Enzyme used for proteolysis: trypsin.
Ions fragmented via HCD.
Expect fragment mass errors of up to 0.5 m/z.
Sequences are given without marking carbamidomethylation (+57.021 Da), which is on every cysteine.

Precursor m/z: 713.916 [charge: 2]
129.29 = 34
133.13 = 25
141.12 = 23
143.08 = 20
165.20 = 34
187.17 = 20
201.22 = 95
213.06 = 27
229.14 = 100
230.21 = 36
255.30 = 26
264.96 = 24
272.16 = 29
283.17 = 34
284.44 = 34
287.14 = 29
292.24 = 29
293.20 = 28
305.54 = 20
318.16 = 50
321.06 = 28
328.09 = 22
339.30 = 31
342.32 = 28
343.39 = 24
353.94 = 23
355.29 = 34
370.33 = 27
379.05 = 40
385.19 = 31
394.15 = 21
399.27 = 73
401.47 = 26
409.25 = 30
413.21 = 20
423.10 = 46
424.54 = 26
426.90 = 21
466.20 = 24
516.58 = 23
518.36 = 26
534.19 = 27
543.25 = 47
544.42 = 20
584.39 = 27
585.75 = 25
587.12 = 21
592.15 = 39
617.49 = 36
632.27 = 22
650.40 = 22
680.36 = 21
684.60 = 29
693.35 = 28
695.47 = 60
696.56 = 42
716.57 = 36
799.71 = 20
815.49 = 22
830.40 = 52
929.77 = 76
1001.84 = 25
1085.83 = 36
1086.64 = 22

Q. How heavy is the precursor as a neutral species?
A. 1425.817 Da [(m/z − 1.00728) × 2].

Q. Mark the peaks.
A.
318.16: y(4)
518.36: y(6)
617.49: y(7)
716.57: y(8)
830.40: y(9)
929.77: y(10)
1085.83: y(12)
229.14: b(2)
342.32: b(3)
399.27: b(4)
129.29: y(1)-H2O
187.17: y(2)-NH3
413.21: y(5)-H2O
693.35: b(7)-H2O
201.22: a(2)
1086.64: y(12) iso1

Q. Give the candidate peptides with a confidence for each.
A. DLIGVVNVVSLGGGK
Assignment confidence: 99%
Other contenders: none in contention

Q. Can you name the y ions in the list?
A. y4, y6, y7, y8, y9, y10 and y12.